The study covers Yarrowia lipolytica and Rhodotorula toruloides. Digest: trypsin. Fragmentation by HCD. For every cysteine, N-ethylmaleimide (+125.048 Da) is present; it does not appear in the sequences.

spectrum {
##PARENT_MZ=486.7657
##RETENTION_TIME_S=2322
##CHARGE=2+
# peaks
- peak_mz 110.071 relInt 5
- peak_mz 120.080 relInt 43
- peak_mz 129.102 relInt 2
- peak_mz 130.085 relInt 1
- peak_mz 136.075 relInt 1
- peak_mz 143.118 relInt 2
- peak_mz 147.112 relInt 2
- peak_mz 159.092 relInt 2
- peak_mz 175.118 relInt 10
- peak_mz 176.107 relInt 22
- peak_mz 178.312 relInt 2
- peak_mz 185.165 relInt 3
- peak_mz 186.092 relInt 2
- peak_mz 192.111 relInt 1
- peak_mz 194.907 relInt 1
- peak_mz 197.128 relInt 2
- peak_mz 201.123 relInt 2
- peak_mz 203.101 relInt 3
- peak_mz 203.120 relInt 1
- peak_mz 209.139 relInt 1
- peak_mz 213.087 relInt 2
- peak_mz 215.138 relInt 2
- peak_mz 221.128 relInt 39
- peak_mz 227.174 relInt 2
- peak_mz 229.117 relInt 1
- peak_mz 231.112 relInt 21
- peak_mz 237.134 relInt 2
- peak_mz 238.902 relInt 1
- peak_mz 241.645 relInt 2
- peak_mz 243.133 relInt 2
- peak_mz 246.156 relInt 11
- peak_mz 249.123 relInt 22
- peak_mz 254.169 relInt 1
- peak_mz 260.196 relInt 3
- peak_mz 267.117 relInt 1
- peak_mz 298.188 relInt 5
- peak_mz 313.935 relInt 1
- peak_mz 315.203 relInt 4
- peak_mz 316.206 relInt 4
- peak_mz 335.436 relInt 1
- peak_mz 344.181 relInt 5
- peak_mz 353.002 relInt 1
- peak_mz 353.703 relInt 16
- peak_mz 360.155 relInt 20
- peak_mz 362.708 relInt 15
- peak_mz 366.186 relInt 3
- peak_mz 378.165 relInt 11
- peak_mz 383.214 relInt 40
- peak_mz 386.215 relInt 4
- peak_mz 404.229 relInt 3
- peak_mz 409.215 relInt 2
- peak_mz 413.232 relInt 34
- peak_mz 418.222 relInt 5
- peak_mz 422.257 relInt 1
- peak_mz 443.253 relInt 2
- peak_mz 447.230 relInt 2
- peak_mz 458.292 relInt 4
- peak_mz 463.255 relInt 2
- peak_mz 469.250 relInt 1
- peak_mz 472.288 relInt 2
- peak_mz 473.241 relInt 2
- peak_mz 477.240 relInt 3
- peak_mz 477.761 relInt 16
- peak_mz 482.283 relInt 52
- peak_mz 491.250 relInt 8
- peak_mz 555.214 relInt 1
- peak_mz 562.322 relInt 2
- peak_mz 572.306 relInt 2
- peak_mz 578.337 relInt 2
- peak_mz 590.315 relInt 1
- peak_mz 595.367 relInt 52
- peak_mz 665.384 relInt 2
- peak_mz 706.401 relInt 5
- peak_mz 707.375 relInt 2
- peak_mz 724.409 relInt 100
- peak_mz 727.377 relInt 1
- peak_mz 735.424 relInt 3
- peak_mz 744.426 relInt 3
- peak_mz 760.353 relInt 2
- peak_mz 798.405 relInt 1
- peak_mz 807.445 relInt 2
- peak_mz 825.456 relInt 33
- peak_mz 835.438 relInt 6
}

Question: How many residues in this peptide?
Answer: Number of residues: 8.

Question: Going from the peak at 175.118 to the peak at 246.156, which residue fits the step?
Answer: Subtraction gives 71.038, which matches the residue mass of alanine (A) (71.037).

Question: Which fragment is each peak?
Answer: y1 175.118; y2 246.156; y3 383.214; y4 482.283; y4^2+ 241.645; y5 595.367; y5^2+ 298.188; y6 724.409; y6^2+ 362.708; y7 825.456; y7^2+ 413.232; b2 249.123; b3 378.165; b4 491.250; b5 590.315; b6 727.377; y3-NH3 366.186; y5-NH3 578.337; y6-H2O 706.401; y6-H2O^2+ 353.703; y7-H2O 807.445; y7-H2O^2+ 404.229; b2-H2O 231.112; b3-H2O 360.155; b4-H2O 473.241; b5-H2O 572.306; a2 221.128; a4 463.255; a5 562.322; precursor-H2O^2+ 477.761; internal VH-CO 209.139; internal EL-CO 215.138; internal VH 237.134; internal EL 243.133; internal TEL 344.181; imm(H) 110.071; imm(F) 120.080

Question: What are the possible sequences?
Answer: FTELVHAR
Assignment confidence: 99%